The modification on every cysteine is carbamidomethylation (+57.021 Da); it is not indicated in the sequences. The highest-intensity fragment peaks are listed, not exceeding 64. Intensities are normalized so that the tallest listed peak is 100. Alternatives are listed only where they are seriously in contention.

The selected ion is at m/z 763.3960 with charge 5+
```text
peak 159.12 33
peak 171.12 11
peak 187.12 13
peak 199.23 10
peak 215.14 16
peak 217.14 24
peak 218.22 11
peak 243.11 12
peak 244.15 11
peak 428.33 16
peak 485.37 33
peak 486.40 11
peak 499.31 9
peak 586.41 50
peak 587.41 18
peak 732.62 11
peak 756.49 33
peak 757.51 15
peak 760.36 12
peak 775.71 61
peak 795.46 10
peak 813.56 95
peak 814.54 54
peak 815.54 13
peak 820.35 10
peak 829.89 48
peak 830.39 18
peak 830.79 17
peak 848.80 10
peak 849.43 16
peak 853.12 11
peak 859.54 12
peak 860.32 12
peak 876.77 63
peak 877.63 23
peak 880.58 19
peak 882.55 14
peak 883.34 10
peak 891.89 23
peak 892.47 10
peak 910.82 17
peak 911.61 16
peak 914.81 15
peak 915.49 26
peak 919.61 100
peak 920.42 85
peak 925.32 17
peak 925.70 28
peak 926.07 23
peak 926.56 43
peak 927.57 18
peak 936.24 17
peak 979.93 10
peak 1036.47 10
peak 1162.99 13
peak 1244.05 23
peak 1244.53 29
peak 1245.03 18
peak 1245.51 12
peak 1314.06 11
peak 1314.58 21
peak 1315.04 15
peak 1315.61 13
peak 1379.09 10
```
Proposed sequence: AADKLIQNLDANHDGRISFDEYWTLIGGITGPIAK
Match confidence: high
Modified residues: none | Molecular formula: C171H266N46O53 | Share of listed intensity explained: 42% | Bond coverage: 12 of 34 | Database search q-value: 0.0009 | Source protein: Protein S100-A16 (S100A16, Q96FQ6) | Location: 58-92 | Residues the ladder does not order: A1-L5, I6-D20, W23-T24, G28-I29, P32-I33, A34-K35
Ions assigned:
- 218.22: y2
- 428.33: y4
- 485.37: y5
- 586.41: y6
- 756.49: y8
- 813.56: y9
- 926.56: y10
- 499.31: b5
- 732.62: b20^3+
- 775.71: b21^3+
- 1244.05: b22^2+
- 829.89: b22^3+
- 925.70: b24^3+
- 795.46: y9-18
- 159.12: imm. W
- 486.40: y5 isotope
- 587.41: y6 isotope
- 757.51: y8 isotope
- 814.54: y9 isotope
- 927.57: y10 isotope

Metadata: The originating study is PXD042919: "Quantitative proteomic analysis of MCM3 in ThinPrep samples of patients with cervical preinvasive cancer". Source species: Homo sapiens. Pilot clinical proteomics study testing whether proteins measured in residual ThinPrep cervical cytology samples (notably MCM3 and EVPL) can discriminate women with no lesion (NILM), ASC-US and low-grade lesion or worse (≥LSIL). These runs are the label-free DDA shotgun analyses of individual patient ThinPrep samples, measured in monthly batches on two Orbitrap instruments; targeted PRM was used for quantification. Recorded for this sample: material: cervical cytology cells (ThinPrep liquid-based sample); method: Orbitrap Fusion, DDA. Proteolysis: trypsin. The fragment scans are low resolution (about ±0.5 m/z).